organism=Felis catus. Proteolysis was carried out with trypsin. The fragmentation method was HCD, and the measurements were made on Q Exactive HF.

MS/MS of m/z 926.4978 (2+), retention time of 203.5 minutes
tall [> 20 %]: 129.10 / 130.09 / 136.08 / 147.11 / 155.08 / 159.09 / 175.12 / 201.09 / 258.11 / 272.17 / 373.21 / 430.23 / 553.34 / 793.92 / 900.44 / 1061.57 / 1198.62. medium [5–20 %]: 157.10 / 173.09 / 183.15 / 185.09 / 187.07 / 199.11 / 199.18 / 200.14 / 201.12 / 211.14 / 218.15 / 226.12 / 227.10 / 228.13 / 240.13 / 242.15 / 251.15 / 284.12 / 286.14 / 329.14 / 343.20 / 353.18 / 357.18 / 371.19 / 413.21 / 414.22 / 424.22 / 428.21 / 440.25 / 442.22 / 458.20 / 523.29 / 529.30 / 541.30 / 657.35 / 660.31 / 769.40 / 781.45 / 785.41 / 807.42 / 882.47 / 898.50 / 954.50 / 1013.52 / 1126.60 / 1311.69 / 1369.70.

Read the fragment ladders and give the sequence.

Precursor m/z 926.4978 at 2+ works out to 1850.981 Da neutral mass.

For the y series, read from the C-terminus and start from water plus a proton (19.018):
y1 147.11: +128.09 = K
y3 373.21: +226.10 = a gap, perhaps E + P
y4 430.23: +57.02 = G
y5 529.30: +99.07 = V
y6 657.35: +128.05 = Q
y7 785.41: +128.06 = Q
y8 898.50: +113.09 = L/I
y9 1061.57: +163.07 = Y
y10 1198.62: +137.05 = H
y11 1311.69: +113.07 = L/I
Whole peptide (MH+) minus the last y ion: 540.30 = residues left unassigned

b series, N-terminal residue first, counted from a proton (1.007):
b2 201.09: +200.08 = a gap, perhaps A + E
b4 371.19: +170.10 = a gap, perhaps A + V, or G + L/I
b5 442.22: +71.03 = A
b6 541.30: +99.08 = V
b 954.50: +413.20 = residues left unassigned

Together the steps give [gap 200.08][gap 170.10]AVLHYLQQVG[gap 226.10]K, with each open stretch written as its mass. Read L as L or I.

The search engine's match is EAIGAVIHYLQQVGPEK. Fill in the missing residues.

200.08 = EA (calculated 200.080)
170.10 = IG (calculated 170.106)
226.10 = PE (calculated 226.095)
Total: 1850.989 Da calculated, 1850.981 Da from the precursor.

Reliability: 99%
Labelled peaks: 147.11 (y1) | 373.21 (y3) | 430.23 (y4) | 529.30 (y5) | 657.35 (y6) | 785.41 (y7) | 898.50 (y8) | 1061.57 (y9) | 1198.62 (y10) | 1311.69 (y11) | 201.09 (b2) | 371.19 (b4) | 442.22 (b5) | 541.30 (b6) | 954.50 (b9) | 129.10 (y1-H2O) | 130.09 (y1-NH3) | 413.21 (y4-NH3) | 353.18 (b4-H2O) | 424.22 (b5-H2O) | 523.29 (b6-H2O) | 173.09 (a2) | 343.20 (a4) | 228.13 (internal GAV) | 242.15 (internal AIG) | 284.12 (internal GPE) | 136.08 (imm. Y)